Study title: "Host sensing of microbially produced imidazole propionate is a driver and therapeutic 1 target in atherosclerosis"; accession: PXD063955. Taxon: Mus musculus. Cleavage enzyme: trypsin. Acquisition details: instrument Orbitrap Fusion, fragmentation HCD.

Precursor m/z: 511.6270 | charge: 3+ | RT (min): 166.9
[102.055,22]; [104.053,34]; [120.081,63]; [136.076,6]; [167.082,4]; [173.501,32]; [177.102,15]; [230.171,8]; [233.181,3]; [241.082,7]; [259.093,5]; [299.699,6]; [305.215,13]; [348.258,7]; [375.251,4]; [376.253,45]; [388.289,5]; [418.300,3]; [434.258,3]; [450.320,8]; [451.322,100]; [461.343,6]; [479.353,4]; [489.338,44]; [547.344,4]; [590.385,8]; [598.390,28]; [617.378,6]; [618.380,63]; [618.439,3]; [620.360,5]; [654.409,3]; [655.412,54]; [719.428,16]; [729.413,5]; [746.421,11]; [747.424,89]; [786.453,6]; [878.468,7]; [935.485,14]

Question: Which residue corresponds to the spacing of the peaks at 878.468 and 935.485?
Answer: Delta = 57.017; match: glycine (G) (residue mass 57.021).

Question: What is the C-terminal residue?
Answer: K = lysine.

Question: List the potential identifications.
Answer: [+304.2071]-AIEEMGFK[+304.2071]
Match confidence: 0.99
Close rivals: none in contention

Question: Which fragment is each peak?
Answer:
102.055  imm(E)
104.053  imm(M)
120.081  imm(F)
241.082  internal-EE-H2O
259.093  internal-EE
299.699  y2++
305.215  cleaved tag
348.258  a1
376.253  b1
451.322  y1
461.343  a2
489.338  b2
590.385  a3
598.390  y2
618.380  b3
655.412  y3
719.428  a4
729.413  b4-H2O
747.424  b4
786.453  y4
878.468  b5
935.485  b6

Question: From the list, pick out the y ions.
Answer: y1, y2, y3 and y4.

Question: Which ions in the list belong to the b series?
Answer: b1, b2, b3, b4, b5 and b6.

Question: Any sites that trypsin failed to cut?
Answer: None were missed.

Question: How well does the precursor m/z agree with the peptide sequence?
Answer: The error is +1.7 ppm relative to the theoretical m/z of 511.6261.